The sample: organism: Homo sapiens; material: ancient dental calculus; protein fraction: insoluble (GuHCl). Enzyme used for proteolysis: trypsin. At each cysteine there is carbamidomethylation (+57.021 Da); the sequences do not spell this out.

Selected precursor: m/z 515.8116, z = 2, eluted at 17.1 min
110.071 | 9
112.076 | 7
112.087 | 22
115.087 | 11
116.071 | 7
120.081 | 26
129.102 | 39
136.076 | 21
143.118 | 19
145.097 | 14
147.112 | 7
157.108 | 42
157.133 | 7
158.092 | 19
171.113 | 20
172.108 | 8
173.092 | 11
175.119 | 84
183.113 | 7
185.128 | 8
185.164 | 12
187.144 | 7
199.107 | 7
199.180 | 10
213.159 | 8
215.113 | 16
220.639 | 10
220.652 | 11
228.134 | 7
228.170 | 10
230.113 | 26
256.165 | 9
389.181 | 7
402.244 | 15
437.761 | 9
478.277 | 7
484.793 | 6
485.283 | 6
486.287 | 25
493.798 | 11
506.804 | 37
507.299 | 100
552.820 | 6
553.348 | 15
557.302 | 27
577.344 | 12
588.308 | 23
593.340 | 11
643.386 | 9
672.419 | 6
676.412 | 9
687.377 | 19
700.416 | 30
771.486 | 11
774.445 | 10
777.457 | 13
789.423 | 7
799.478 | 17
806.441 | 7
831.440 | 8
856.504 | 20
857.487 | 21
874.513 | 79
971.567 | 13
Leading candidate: RPTVVFVGR (prob. 0.99)
Modified residues: none
Chemical formula: C47H79N15O11
Monoisotopic mass: 1029.6083 Da
Matched intensity: 56%
Backbone bonds with an ion: 8 of 8
Neutral mass: 1029.609 Da
Residues the ladder does not order: none
Peak labels:
mz,ion
112.087,imm R-NH3
120.081,imm F
157.108,y1-H2O+
158.092,y1-NH3+
171.113,PT-CO internal
175.119,y1+
199.107,PT internal
215.113,y2-NH3+
437.761,y8++
478.277,y4+
506.804,p-H2O++
507.299,p-NH3++
553.348,b5+
577.344,y5+
672.419,a6+
676.412,y6+
700.416,b6+
771.486,a7+
777.457,y7+
799.478,b7+
856.504,b8+
857.487,y8-NH3+
874.513,y8+